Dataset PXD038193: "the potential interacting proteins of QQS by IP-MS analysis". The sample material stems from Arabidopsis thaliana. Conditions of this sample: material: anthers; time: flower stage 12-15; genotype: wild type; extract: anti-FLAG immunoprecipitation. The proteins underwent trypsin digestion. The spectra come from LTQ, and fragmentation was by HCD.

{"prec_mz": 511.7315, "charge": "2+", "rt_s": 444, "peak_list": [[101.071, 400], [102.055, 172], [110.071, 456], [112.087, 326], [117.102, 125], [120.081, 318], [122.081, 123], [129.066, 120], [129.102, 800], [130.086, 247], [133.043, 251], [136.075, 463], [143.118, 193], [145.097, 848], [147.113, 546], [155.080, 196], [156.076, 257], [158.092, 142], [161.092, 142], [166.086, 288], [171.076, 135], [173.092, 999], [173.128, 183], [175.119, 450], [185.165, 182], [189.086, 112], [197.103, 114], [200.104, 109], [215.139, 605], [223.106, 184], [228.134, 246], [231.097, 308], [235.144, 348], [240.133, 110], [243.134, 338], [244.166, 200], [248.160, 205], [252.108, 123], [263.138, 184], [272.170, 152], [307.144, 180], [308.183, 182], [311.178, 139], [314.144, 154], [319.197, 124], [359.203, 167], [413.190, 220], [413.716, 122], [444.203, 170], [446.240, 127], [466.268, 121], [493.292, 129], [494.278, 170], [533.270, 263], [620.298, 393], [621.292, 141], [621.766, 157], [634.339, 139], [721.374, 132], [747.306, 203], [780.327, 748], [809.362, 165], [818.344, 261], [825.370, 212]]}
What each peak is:
y7	780.327
a2	215.139
y1	175.119
y6	620.298
b2	243.134
imm. R-17	112.087
y5	533.270
imm. C(cam)	133.043
imm. E	102.055
y3	359.203
y1-17	158.092
y4	446.240
Matches: {"LEC[+57.0215]SSSPSR": 0.99}
Calculated monoisotopic mass: 1021.4499 Da | Precursor mass error: -1.4 ppm | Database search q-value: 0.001 | Precursor neutral mass: 1021.448 Da | Stretches of unproven order: L1-E2, P7-S8